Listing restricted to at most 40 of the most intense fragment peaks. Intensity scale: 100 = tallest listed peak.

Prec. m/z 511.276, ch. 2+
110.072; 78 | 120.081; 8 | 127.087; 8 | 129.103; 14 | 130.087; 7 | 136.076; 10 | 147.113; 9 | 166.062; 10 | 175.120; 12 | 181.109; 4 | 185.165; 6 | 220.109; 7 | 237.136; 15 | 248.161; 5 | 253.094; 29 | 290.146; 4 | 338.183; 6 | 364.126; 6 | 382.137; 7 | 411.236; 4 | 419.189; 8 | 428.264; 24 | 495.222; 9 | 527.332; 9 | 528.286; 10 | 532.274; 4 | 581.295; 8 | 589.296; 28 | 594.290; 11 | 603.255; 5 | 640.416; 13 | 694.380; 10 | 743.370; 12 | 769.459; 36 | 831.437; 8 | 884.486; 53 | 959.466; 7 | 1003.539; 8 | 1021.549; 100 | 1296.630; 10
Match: HDELVPVGR
Assignment confidence: near certain
Close rivals: none in contention
Molecular formula: C44H72N14O14; Monoisotopic mass: 1020.5352 Da; Explained intensity: 63%; Backbone bonds with an ion: 6 of 8; Organism: Enterobacter cloacae; Observed mass: 1020.537 Da
Ions assigned:
110.072; 78 = imm(H) | 120.081; 8 = unknown | 127.087; 8 = unknown | 129.103; 14 = unknown | 130.087; 7 = unknown | 136.076; 10 = unknown | 147.113; 9 = unknown | 166.062; 10 = unknown | 175.120; 12 = y(1) | 181.109; 4 = unknown | 185.165; 6 = unknown | 220.109; 7 = unknown | 237.136; 15 = unknown | 248.161; 5 = unknown | 253.094; 29 = b(2) | 290.146; 4 = unknown | 338.183; 6 = unknown | 364.126; 6 = b(3)-H2O | 382.137; 7 = b(3) | 411.236; 4 = y(4)-NH3 | 419.189; 8 = unknown | 428.264; 24 = y(4) | 495.222; 9 = b(4) | 527.332; 9 = y(5) | 528.286; 10 = unknown | 532.274; 4 = unknown | 581.295; 8 = unknown | 589.296; 28 = unknown | 594.290; 11 = b(5) | 603.255; 5 = unknown | 640.416; 13 = y(6) | 694.380; 10 = unknown | 743.370; 12 = unknown | 769.459; 36 = y(7) | 831.437; 8 = unknown | 884.486; 53 = y(8) | 959.466; 7 = unknown | 1003.539; 8 = unknown | 1021.549; 100 = prec | 1296.630; 10 = unknown

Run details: Species sampled: Enterobacter cloacae. Conditions of this sample: strain: ATCC 23355; material: cell lysate; extract: streptavidin enrichment of click-labelled proteins. The protease here was trypsin. The instrument used was Q Exactive Plus. Where isotope peaks gave a fragment's charge, it was converted to its singly charged m/z.